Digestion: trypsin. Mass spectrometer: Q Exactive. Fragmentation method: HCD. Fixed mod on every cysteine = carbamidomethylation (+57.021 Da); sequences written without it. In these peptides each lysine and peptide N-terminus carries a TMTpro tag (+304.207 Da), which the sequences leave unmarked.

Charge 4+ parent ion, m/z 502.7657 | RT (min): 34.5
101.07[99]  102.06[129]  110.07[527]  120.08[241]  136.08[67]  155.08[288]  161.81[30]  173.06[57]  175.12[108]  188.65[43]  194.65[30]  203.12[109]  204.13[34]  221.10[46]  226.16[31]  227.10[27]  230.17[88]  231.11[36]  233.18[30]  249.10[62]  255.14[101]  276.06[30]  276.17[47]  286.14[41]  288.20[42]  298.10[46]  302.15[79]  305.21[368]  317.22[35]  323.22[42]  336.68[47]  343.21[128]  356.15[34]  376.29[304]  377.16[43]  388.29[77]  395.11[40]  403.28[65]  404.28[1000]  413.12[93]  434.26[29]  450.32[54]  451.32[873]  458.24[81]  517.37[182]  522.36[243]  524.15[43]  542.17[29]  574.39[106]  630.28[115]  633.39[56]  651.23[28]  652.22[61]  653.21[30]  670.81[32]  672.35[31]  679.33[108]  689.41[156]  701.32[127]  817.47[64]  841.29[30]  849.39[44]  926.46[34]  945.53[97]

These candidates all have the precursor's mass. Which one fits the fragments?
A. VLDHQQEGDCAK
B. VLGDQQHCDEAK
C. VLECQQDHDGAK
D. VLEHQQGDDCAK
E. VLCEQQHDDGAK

Select B (VLGDQQHCDEAK). How many b and y ions match? 5 for A, 11 for B, 5 for C, 5 for D and 5 for E.

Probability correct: 0.99
Ion assignments: b1+ (404.28), y1+ (451.32), immonium H (110.07), cleaved tag (305.21), a1+ (376.29), y2+ (522.36), b2+ (517.37), b4+ (689.41), immonium E (102.06), b9++ (679.33), b3+ (574.39), immonium Q (101.07), b6+ (945.53), HCD internal (413.12), b5+ (817.47), GD internal (173.06), y3-H2O+ (633.39), HC internal (298.10), LGD internal (286.14), y5+ (926.46), b9-NH3++ (670.81), y1++ (226.16), CD internal (276.06), HCDE internal (542.17)